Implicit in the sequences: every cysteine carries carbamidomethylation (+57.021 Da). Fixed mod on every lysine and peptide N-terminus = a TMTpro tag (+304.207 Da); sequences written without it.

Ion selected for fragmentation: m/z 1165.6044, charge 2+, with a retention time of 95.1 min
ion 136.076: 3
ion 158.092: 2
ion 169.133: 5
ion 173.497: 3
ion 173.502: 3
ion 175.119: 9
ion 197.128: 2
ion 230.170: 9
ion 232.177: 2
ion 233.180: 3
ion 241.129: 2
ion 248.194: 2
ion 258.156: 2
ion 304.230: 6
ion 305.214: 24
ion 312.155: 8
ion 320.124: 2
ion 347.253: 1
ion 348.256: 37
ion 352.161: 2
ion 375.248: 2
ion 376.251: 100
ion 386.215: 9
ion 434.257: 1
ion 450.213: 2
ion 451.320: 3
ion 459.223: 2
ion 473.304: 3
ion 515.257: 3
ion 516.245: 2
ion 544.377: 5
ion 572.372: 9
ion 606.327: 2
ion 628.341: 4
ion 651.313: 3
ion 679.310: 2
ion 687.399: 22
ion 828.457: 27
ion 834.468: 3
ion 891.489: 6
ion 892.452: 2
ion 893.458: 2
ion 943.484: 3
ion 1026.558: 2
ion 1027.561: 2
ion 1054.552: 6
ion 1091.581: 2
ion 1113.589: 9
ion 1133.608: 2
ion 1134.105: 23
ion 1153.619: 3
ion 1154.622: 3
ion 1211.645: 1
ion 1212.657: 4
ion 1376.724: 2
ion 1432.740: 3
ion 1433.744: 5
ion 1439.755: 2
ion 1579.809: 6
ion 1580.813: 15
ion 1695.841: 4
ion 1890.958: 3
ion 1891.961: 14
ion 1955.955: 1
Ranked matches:
#1 APVDFGYVGIDSILEQM[+15.9949]R: near certain, 99%
Calculated monoisotopic mass: 2329.1949 Da; Error: -0.3 ppm; Backbone bonds with an ion: 11 of 17; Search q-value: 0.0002; Observed mass: 2329.194 Da
Peak assignments:
ion 136.076: 3 "immonium Y"
ion 158.092: 2 "y1-NH3"
ion 169.133: 5 "internal-PV-CO"
ion 173.497: 3 "?"
ion 173.502: 3 "?"
ion 175.119: 9 "y1"
ion 197.128: 2 "internal-PV"
ion 230.170: 9 "?"
ion 232.177: 2 "?"
ion 233.180: 3 "?"
ion 241.129: 2 "?"
ion 248.194: 2 "?"
ion 258.156: 2 "y2-CH4SO"
ion 304.230: 6 "?"
ion 305.214: 24 "tag ion"
ion 312.155: 8 "internal-PVD"
ion 320.124: 2 "internal-DFG"
ion 347.253: 1 "?"
ion 348.256: 37 "a1"
ion 352.161: 2 "?"
ion 375.248: 2 "?"
ion 376.251: 100 "b1"
ion 386.215: 9 "y3-CH4SO"
ion 434.257: 1 "?"
ion 450.213: 2 "y3"
ion 451.320: 3 "?"
ion 459.223: 2 "internal-PVDF"
ion 473.304: 3 "b2"
ion 515.257: 3 "y4-CH4SO"
ion 516.245: 2 "internal-PVDFG"
ion 544.377: 5 "a3"
ion 572.372: 9 "b3"
ion 606.327: 2 "?"
ion 628.341: 4 "y5-CH4SO"
ion 651.313: 3 "?"
ion 679.310: 2 "internal-PVDFGY"
ion 687.399: 22 "b4"
ion 828.457: 27 "y7-CH4SO"
ion 834.468: 3 "b5"
ion 891.489: 6 "b6"
ion 892.452: 2 "y7"
ion 893.458: 2 "y7 isotope"
ion 943.484: 3 "y8-CH4SO"
ion 1026.558: 2 "a7"
ion 1027.561: 2 "a7 isotope"
ion 1054.552: 6 "b7"
ion 1091.581: 2 "?"
ion 1113.589: 9 "y10-CH4SO"
ion 1133.608: 2 "prec-CH4SO 2+"
ion 1134.105: 23 "?"
ion 1153.619: 3 "b8"
ion 1154.622: 3 "b8 isotope"
ion 1211.645: 1 "?"
ion 1212.657: 4 "y11-CH4SO"
ion 1376.724: 2 "?"
ion 1432.740: 3 "y13-CH4SO"
ion 1433.744: 5 "?"
ion 1439.755: 2 "?"
ion 1579.809: 6 "y14-CH4SO"
ion 1580.813: 15 "?"
ion 1695.841: 4 "?"
ion 1890.958: 3 "y17-CH4SO"
ion 1891.961: 14 "?"
ion 1955.955: 1 "?"

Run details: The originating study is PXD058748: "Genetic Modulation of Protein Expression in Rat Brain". The sample originates from Rattus norvegicus. Enzyme: trypsin. Run on Orbitrap Fusion, fragmented with HCD.